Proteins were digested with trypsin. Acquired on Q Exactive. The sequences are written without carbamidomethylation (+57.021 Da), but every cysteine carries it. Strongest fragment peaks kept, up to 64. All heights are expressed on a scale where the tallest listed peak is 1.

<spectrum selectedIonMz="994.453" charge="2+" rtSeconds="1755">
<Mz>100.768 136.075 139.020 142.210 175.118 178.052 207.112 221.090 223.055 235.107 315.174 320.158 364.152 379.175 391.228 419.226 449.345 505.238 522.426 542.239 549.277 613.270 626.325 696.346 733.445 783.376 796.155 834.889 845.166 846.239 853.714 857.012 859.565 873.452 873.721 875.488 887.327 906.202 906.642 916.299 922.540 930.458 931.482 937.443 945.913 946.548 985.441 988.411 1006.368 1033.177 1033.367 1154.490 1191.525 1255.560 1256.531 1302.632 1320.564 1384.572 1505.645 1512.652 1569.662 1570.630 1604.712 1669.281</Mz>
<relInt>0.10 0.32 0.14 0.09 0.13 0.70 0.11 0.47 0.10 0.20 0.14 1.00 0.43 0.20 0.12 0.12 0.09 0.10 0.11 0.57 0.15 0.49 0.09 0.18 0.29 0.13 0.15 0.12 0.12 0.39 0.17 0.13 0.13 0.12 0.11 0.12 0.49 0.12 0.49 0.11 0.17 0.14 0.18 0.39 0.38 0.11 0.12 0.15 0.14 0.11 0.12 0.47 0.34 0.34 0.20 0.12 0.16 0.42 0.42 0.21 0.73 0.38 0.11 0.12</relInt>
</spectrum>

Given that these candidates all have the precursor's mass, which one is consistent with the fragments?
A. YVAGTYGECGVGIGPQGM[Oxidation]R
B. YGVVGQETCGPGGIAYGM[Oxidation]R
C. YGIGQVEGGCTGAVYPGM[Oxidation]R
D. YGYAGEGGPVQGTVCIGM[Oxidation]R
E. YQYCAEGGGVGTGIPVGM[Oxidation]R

B fits best.

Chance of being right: 99%
Assignments:
m/z 175.118: y1 +R
m/z 379.175: y3 +GM[Oxidation]
m/z 542.239: y4 +Y
m/z 613.270: y5 +A
m/z 783.376: y7 +GI
m/z 937.443: y9 +PG
m/z 1154.490: y11 +CG
m/z 1255.560: y12 +T
m/z 1384.572: y13 +E
m/z 1512.652: y14 +Q
m/z 1569.662: y15 +G
m/z 834.889: y16++ +V
m/z 221.090: b2 +YG
m/z 320.158: b3 +V
m/z 419.226: b4 +V
m/z 315.174: y3-CH4SO
m/z 549.277: y5-CH4SO
m/z 873.452: y9-CH4SO
m/z 391.228: a4
m/z 985.441: prec-H2O++
m/z 207.112: internal-AY-CO
m/z 235.107: internal-AY
m/z 136.075: immonium Y